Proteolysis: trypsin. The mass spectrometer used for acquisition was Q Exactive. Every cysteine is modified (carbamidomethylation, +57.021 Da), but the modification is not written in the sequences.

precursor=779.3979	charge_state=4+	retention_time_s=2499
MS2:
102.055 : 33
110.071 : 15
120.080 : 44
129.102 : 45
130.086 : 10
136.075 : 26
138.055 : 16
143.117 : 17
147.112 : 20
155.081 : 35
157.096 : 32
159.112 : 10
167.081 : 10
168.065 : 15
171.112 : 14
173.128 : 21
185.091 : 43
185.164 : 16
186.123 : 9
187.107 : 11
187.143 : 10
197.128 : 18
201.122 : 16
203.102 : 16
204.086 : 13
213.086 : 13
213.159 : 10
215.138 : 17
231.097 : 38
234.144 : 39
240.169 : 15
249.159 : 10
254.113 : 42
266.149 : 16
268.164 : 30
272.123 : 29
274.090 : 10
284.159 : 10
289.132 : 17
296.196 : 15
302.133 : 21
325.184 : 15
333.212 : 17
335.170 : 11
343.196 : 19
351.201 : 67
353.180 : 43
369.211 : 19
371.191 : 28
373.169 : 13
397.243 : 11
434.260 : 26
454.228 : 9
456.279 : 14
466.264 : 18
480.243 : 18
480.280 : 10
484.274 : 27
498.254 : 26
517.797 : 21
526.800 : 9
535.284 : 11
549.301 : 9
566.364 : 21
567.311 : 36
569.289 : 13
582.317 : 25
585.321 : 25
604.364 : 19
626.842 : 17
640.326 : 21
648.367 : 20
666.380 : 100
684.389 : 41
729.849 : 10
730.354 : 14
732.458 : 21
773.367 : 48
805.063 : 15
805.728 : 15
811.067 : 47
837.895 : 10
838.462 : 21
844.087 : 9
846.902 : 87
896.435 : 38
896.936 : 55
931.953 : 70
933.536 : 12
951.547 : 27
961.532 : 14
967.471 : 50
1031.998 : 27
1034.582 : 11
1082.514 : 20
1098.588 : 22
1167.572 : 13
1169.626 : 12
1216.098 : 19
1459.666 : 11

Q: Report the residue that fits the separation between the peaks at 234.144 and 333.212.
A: Peak-to-peak difference 99.068; matches valine (V), residue mass 99.068.

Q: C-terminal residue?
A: Lysine (K).

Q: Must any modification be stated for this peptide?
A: The answer is no.

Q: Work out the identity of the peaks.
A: y1 +K at 147.11, y2 +S at 234.14, y3 +V at 333.21, y4 +T at 434.26, y6 +GL at 604.36, y7 +K at 732.46, y9 +ND at 961.53, y10 +H at 1098.59, y11 +A at 1169.63, y13(2+) +CE at 729.85, y14(2+) +S at 773.37, y15(2+) +F at 846.90, y16(2+) +V at 896.44, y17(2+) +A at 931.95, y18(2+) +A at 967.47, y19(2+) +E at 1032.00, y20(2+) +T at 1082.51, y22(2+) +GL at 1167.57, y23(2+) +P at 1216.10, y23(3+) at 811.07, y24(3+) +V at 844.09, b2 +SP at 185.09, b3 +S at 272.12, b4 +V at 371.19, b5 +L at 484.27, b6 +T at 585.32, b7 +V at 684.39, b9 +PG at 838.46, b10 +L at 951.55, y1-H2O at 129.10, y1-NH3 at 130.09, y15-H2O(2+) at 837.90, b2-H2O at 167.08, b3-H2O at 254.11, b4-H2O at 353.18, b5-H2O at 466.26, b6-H2O at 567.31, b7-H2O at 666.38, b10-H2O at 933.54, b11-H2O at 1034.58, a2 at 157.10, a4 at 343.20, a5 at 456.28, internal GL-CO at 143.12, internal PG at 155.08, internal SV-CO at 159.11, internal GL at 171.11, internal TV-CO at 173.13, internal VL-CO at 185.16, internal KG at 186.12, internal SV at 187.11, internal LT-CO at 187.14, internal VP at 197.13, internal TV at 201.12, internal TE-CO at 203.10, internal TE-H2O at 213.09, internal VL at 213.16, internal LT at 215.14, internal TE at 231.10, internal PSV-H2O at 266.15, internal PGL at 268.16, internal PSV at 284.16, internal TEA at 302.13, internal PGLT at 369.21, internal TEAA at 373.17, internal PSVL at 397.24, internal PGLTE at 498.25, internal PGLTEA at 569.29, immonium E at 102.06, immonium H at 110.07, immonium F at 120.08, y13(2+) iso1 at 730.35, y16(2+) iso1 at 896.94

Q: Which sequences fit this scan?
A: SPSVLTVPGLTEAAVFSCEAHNDKGLTVSK
Conf.: 99%

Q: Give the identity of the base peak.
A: The m/z 666.380 peak is b7-H2O, meaning the first 7 residues (SPSVLTV), charge 1+ after loss of water.